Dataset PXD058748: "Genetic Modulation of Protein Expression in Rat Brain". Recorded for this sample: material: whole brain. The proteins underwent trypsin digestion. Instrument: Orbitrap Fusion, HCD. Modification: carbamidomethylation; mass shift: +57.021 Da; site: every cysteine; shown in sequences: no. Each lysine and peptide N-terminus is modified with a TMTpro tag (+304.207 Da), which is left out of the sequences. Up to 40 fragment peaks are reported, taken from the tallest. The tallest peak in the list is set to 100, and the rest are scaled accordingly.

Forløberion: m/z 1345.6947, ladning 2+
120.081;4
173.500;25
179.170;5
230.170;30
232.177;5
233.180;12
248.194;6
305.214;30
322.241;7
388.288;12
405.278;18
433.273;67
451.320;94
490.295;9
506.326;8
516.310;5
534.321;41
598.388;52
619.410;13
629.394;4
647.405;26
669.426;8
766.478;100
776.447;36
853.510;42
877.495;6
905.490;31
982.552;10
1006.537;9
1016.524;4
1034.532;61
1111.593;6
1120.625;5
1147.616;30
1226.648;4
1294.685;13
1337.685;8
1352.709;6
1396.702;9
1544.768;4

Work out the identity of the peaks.
451.320: y1 | 598.388: y2 | 669.426: y3 | 766.478: y4 | 853.510: y5 | 982.552: y6 | 1111.593: y7 | 1396.702: y10 | 433.273: b1 | 534.321: b2 | 647.405: b3 | 776.447: b4 | 905.490: b5 | 1034.532: b6 | 1147.616: b7 | 1294.685: b8 | 516.310: b2-H2O | 629.394: b3-H2O | 1016.524: b6-H2O | 405.278: a1 | 506.326: a2 | 619.410: a3 | 877.495: a5 | 1006.537: a6 | 120.081: imm(F) | 305.214: whole tag

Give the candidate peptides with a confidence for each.
QTLEEELFGNNEESPAFK
Estimated probability: 0.99

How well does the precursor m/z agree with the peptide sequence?
That is an error of +0.6 ppm, since the calculated m/z is 1345.6939.

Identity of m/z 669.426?
Ion: y3. m/z: 669.426. Corresponds to the last 3 residues (AFK), charge 1+.

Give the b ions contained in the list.
b1, b2, b3, b4, b5, b6, b7 and b8.

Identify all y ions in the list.
y1, y2, y3, y4, y5, y6, y7 and y10.